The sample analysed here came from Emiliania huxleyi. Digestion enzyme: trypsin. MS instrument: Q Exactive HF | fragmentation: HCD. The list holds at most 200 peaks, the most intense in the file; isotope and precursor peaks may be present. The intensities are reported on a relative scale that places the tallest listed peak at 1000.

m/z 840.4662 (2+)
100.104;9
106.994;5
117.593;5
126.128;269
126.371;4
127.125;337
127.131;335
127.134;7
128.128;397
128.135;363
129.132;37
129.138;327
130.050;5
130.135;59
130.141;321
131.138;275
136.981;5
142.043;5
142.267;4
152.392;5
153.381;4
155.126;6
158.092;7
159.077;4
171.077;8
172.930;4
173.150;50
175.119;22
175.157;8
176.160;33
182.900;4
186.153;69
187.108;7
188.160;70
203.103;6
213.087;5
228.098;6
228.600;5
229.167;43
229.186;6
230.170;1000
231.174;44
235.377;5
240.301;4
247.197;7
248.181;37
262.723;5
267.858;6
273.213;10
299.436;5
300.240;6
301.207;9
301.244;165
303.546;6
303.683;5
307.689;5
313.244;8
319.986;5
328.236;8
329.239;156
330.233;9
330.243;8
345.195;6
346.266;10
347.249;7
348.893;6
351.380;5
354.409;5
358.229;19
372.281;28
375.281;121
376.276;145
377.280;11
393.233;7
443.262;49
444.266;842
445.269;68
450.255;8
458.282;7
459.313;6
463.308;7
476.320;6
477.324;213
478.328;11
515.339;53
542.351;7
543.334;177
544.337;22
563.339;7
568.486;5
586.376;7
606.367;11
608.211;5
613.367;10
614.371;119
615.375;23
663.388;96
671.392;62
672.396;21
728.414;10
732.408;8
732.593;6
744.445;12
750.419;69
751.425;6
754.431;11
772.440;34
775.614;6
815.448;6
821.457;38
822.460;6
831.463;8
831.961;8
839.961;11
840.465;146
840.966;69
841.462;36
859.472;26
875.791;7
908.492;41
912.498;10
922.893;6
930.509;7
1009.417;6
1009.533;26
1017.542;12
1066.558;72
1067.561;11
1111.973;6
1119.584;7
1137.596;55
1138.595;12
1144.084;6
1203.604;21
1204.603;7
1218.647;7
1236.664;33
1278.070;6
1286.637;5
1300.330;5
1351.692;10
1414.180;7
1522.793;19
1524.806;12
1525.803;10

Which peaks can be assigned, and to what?
126.128 is reporter ion, 127.125 is reporter ion, 127.131 is reporter ion, 127.134 is reporter ion, 128.128 is reporter ion, 128.135 is reporter ion, 129.132 is reporter ion, 129.138 is reporter ion, 130.135 is reporter ion, 130.141 is reporter ion, 131.138 is reporter ion, 159.077 is GT internal, 230.170 is cleaved tag, 231.174 is cleaved tag+i, 301.244 is a1, 329.239 is b1, 330.243 is b1+i, 376.276 is y1, 377.280 is y1+i, 444.266 is b2, 445.269 is b2+i, 459.313 is y2-H2O, 477.324 is y2, 478.328 is y2+i, 515.339 is a3, 543.334 is b3, 544.337 is b3+i, 586.376 is a4, 606.367 is y3, 614.371 is b4, 615.375 is b4+i, 663.388 is y4, 671.392 is b5, 672.396 is b5+i, 732.408 is y5-H2O, 744.445 is a6, 750.419 is y5, 751.425 is y5+i, 754.431 is b6-H2O, 772.440 is b6, 821.457 is y6, 822.460 is y6+i, 831.463 is parent-H2O²⁺, 831.961 is parent-H2O²⁺+i, 840.465 is parent²⁺, 840.966 is parent²⁺+i, 841.462 is parent²⁺+2i, 859.472 is b7, 908.492 is y7, 912.498 is b8-H2O, 930.509 is b8, 1009.533 is y8, 1017.542 is b9, 1066.558 is y9, 1067.561 is y9+i, 1119.584 is y10-H2O, 1137.596 is y10, 1138.595 is y10+i, 1203.604 is b11, 1204.603 is b11+i, 1218.647 is y11-H2O, 1236.664 is y11, 1286.637 is b12-H2O, 1351.692 is y12

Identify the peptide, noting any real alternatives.
(tmt)-VDVAGTSASGETK(tmt) (confident)

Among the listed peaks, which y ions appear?
y1, y2, y3, y4, y5, y6, y7, y8, y9, y10, y11 and y12.

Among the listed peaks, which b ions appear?
b1, b2, b3, b4, b5, b6, b7, b8, b9 and b11.

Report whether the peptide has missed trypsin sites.
No, none.

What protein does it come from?
Ubiquitin-activating enzyme E1 C-terminal domain-containing protein (EMIHUDRAFT_425780, R1E3F1), residues 183 to 195.